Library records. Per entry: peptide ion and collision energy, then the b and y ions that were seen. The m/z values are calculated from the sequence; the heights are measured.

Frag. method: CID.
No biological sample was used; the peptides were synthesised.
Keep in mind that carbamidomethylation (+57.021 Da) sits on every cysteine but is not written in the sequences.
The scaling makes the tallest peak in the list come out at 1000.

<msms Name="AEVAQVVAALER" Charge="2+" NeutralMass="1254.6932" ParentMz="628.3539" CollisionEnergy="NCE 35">
<mzs>201.09 300.16 304.16 371.19 379.23 417.25 443.26 478.78 488.28 499.25 528.31 559.32 592.84 598.32 658.39 697.39 757.46 768.43 839.46 885.52 952.55 956.55 1055.62 1081.59</mzs>
<intensities>105 158 290 158 26 474 79 79 684 184 316 658 158 658 1000 342 605 579 395 395 290 368 158 158</intensities>
<assignment>"b2" "b3" "y2" "b4" "y7(2+)" "y3" "y8(2+)" "y9(2+)" "y4" "b5" "y10(2+)" "y5" "y11(2+)" "b6" "y6" "b7" "y7" "b8" "b9" "y8" "b10" "y9" "y10" "b11"</assignment>
</msms>

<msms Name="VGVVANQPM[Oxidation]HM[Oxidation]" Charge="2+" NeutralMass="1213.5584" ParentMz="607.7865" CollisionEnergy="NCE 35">
<mzs>256.17 303.11 355.23 395.15 426.27 430.67 450.15 480.21 525.26 529.74 540.31 547.20 558.25 668.37 675.26 789.30 860.34 912.46 959.41 1049.52</mzs>
<intensities>120 50 70 20 90 10 30 190 40 100 60 1000 50 200 70 400 450 30 150 100</intensities>
<assignment>"b3" "y2" "b4" "y6(2+)" "b5" "y7(2+)" "y3" "y8(2+)" "b10(2+)" "y9(2+)" "b6" "y4" "y10(2+)" "b7" "y5" "y6" "y7" "b9" "y8" "b10"</assignment>
</msms>

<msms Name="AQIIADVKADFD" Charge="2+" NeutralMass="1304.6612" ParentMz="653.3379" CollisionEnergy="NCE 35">
<mzs>200.10 281.11 313.19 396.14 405.19 426.27 467.18 497.31 513.28 553.79 586.82 595.27 612.34 617.82 694.34 711.40 809.37 839.50 880.40 910.54 993.49 1025.56 1106.57 1172.63</mzs>
<intensities>200 130 440 20 10 260 70 190 50 120 480 370 110 50 250 300 570 60 1000 80 900 290 620 30</intensities>
<assignment>"b2" "y2" "b3" "y3" "y7(2+)" "b4" "y4" "b5" "b10(2+)" "y10(2+)" "b11(2+)" "y5" "b6" "y11(2+)" "y6" "b7" "y7" "b8" "y8" "b9" "y9" "b10" "y10" "b11"</assignment>
</msms>

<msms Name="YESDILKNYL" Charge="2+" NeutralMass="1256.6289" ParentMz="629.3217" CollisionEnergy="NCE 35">
<mzs>293.11 295.17 380.15 409.21 482.24 495.17 537.30 563.77 608.26 650.39 721.34 763.47 849.44 878.50 963.48 965.53 1126.54</mzs>
<intensities>514 135 108 108 27 162 541 811 406 648 406 162 189 135 351 1000 324</intensities>
<assignment>"b2" "y2" "b3" "y3" "b8(2+)" "b4" "y4" "b9(2+)" "b5" "y5" "b6" "y6" "b7" "y7" "b8" "y8" "b9"</assignment>
</msms>

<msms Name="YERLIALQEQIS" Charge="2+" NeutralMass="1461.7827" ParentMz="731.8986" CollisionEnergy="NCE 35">
<mzs>219.13 293.11 347.19 373.71 449.21 476.24 494.28 558.81 562.30 585.85 604.29 622.84 650.37 675.38 679.38 717.38 746.42 788.41 859.50 901.50 987.56 1014.58 1116.60 1170.68 1244.66</mzs>
<intensities>20 20 30 10 40 50 20 90 60 120 240 1000 60 460 950 150 190 170 470 50 290 30 120 20 200</intensities>
<assignment>"y2" "b2" "y3" "b6(2+)" "b3" "y4" "b8(2+)" "b9(2+)" "b4" "y10(2+)" "y5" "b10(2+)" "y11(2+)" "b5" "b11(2+)" "y6" "b6" "y7" "b7" "y8" "b8" "y9" "b9" "y10" "b10"</assignment>
</msms>

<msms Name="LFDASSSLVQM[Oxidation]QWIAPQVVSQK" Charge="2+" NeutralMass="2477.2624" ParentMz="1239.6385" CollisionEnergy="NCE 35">
<mzs>362.20 461.27 534.26 560.34 621.29 715.88 785.45 821.40 856.49 885.98 920.47 929.50 969.57 973.01 1016.53 1048.53 1052.05 1109.56 1155.65 1183.10 1195.57 1283.71 1323.62 1430.75 1509.70 1558.80 1622.79 1657.87 1693.83 1770.96 1857.99 1918.94 1945.02</mzs>
<intensities>40 50 10 50 30 30 1000 20 930 20 50 30 240 20 40 50 20 70 240 50 170 120 70 190 100 290 420 190 460 50 10 30 10</intensities>
<assignment>"y3" "y4" "b5" "y5" "b6" "y12(2+)" "y7" "b8" "y8" "y15(2+)" "b9" "y16(2+)" "y9" "y17(2+)" "y18(2+)" "b10" "y19(2+)" "y20(2+)" "y10" "y21(2+)" "b11" "y11" "b12" "y12" "b13" "y13" "b14" "y14" "b15" "y15" "y16" "b17" "y17"</assignment>
</msms>

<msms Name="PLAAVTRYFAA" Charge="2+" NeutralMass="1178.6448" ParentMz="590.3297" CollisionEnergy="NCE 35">
<mzs>211.14 282.18 308.16 353.22 355.22 436.75 452.29 471.22 510.29 545.81 553.33 627.32 709.44 728.37 827.44 872.50 898.48 969.52 1019.57 1082.60</mzs>
<intensities>110 140 40 160 40 150 160 40 520 1000 40 80 140 370 260 200 190 480 200 30</intensities>
<assignment>"b2" "b3" "y3" "b4" "b7(2+)" "b8(2+)" "b5" "y4" "b9(2+)" "b10(2+)" "b6" "y5" "b7" "y6" "y7" "b8" "y8" "y9" "b9" "y10"</assignment>
</msms>

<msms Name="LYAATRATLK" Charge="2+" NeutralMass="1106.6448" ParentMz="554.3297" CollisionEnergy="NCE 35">
<mzs>260.20 277.15 345.22 348.19 361.24 374.21 380.74 416.26 419.23 424.73 432.28 481.28 497.79 520.28 588.38 676.38 689.43 747.41 760.47 831.50 848.46 961.55 994.57</mzs>
<intensities>80 320 20 150 30 20 80 520 30 20 50 30 470 10 70 80 230 60 340 1000 200 420 70</intensities>
<assignment>"y2" "b2" "y6(2+)" "b3" "y3" "b7(2+)" "y7(2+)" "y8(2+)" "b4" "b8(2+)" "y4" "b9(2+)" "y9(2+)" "b5" "y5" "b6" "y6" "b7" "y7" "y8" "b8" "b9" "y9"</assignment>
</msms>